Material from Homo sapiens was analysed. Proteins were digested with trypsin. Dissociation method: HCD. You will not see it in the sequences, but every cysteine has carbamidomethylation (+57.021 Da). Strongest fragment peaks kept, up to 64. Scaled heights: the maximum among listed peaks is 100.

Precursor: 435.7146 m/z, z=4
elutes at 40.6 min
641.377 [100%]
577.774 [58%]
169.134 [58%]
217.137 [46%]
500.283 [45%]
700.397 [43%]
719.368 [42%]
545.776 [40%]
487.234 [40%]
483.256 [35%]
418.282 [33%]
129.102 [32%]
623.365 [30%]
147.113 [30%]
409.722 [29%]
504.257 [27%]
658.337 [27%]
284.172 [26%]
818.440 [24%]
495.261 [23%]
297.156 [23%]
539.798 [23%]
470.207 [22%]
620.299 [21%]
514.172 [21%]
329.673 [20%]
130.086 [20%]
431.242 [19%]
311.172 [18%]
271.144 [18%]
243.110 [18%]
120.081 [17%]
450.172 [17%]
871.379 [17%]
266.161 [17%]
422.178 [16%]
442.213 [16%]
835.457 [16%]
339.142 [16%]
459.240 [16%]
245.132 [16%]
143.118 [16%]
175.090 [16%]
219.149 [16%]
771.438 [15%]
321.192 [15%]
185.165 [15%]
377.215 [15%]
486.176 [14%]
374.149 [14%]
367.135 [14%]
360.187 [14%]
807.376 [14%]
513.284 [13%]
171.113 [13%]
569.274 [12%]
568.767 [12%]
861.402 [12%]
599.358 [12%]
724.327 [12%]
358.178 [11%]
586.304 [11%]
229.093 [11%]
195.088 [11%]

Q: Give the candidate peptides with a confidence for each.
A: LMANGVM[+15.9949]GDGHPLFHK (prob. 99%)

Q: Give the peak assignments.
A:
| m/z | ion |
|---|---|
| 120.08 | Imm-F |
| 129.10 | y1-H2O |
| 130.09 | y1-NH3 |
| 147.11 | y1 |
| 217.14 | a2 |
| 243.11 | int. ANG |
| 245.13 | b2 |
| 266.16 | y2-H2O |
| 284.17 | y2 |
| 321.19 | y5++ |
| 367.14 | int. GDGH |
| 374.15 | int. MANG |
| 409.72 | y7-NH3++ |
| 431.24 | y3 |
| 459.24 | a5 |
| 470.21 | b5-NH3 |
| 487.23 | b5 |
| 504.26 | y9++ |
| 545.78 | y10-CH4SO++ |
| 568.77 | y10-H2O++ |
| 569.27 | b6-NH3 |
| 577.77 | y10++ |
| 586.30 | b6 |
| 641.38 | y5 |
| 835.46 | y7 |

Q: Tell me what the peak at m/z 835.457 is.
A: Ion y7 is the peak at m/z 835.457: the last 7 residues (GHPLFHK), charge 1+.

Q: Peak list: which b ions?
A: b2, b5 and b6.